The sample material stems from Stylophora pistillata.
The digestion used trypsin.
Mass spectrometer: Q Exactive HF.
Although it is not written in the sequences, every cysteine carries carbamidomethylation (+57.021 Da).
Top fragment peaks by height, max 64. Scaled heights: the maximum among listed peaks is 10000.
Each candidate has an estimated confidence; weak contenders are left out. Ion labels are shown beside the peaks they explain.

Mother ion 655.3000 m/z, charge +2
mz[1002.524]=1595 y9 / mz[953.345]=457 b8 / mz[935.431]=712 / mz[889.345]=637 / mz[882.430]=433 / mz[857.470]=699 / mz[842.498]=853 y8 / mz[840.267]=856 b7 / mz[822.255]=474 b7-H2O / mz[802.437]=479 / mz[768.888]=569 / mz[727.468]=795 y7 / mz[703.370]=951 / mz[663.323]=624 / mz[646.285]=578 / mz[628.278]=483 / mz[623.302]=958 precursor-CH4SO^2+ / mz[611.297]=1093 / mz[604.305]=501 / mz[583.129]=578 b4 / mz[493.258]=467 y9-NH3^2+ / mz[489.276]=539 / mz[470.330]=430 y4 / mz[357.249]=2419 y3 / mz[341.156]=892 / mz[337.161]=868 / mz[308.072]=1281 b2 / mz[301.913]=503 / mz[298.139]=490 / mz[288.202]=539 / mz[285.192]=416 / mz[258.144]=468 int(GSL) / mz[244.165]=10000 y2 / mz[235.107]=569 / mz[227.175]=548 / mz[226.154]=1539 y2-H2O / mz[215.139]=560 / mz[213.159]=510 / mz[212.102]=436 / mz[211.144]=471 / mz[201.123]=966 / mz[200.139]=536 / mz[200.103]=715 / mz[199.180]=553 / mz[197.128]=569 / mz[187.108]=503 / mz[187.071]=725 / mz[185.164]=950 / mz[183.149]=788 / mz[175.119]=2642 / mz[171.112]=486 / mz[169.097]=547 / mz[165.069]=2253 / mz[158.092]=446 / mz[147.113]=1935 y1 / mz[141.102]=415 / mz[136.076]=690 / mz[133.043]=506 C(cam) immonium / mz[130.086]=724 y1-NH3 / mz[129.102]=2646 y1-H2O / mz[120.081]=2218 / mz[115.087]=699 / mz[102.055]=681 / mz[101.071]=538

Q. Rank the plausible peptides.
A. {"M[Oxidation]CCDGSLILPK": "99%"}

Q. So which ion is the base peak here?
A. mz=244.165; ion=y2; description=the last 2 residues (PK), charge 1+